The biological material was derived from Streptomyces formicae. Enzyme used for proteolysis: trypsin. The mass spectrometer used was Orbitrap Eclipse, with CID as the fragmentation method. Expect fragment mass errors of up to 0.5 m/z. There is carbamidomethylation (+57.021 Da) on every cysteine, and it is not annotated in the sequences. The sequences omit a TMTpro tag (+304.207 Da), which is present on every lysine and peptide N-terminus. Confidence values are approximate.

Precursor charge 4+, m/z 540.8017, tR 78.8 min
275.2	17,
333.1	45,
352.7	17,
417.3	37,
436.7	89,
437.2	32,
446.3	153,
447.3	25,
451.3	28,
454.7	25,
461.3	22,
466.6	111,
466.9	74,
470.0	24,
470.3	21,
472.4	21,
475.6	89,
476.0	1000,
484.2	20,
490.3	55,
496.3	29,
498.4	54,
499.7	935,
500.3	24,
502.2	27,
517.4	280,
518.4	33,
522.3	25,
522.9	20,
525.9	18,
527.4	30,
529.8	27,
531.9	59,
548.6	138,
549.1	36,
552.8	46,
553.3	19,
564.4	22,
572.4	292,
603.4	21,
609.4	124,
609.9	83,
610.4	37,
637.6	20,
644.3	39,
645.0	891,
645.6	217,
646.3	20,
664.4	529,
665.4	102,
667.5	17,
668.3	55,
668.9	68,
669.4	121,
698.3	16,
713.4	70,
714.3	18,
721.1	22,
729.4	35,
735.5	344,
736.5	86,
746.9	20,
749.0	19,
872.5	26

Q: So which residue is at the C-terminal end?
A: Arginine (R)

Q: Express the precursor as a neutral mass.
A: M = (m/z − 1.00728) × 4 = 2159.178 Da.

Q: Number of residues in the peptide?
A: Residue count: 18.

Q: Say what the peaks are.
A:
mz,ion
446.3,y4
517.4,y5 +A
664.4,y6 +F
735.5,y7 +A
472.4,y9++ +AH
609.4,b9++
645.0,b10++ +A
713.4,b11++ +H
476.0,b11+++
499.7,b12+++ +A
436.7,y8++ or b6-H2O++
572.4,b3-NH3 or b14+++
447.3,y4 isotope
518.4,y5 isotope
665.4,y6 isotope
736.5,y7 isotope

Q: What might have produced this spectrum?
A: AGRDEGTLLAHAFALTGR, 99%

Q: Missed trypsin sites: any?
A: 1 missed, following R3.

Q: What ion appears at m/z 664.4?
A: The peak at m/z 664.4 comes from y6, that is, the last 6 residues (FALTGR), charge 1+.

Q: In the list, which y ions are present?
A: y4, y5, y6, y7 and y9.

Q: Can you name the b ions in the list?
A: b9, b10, b11 and b12.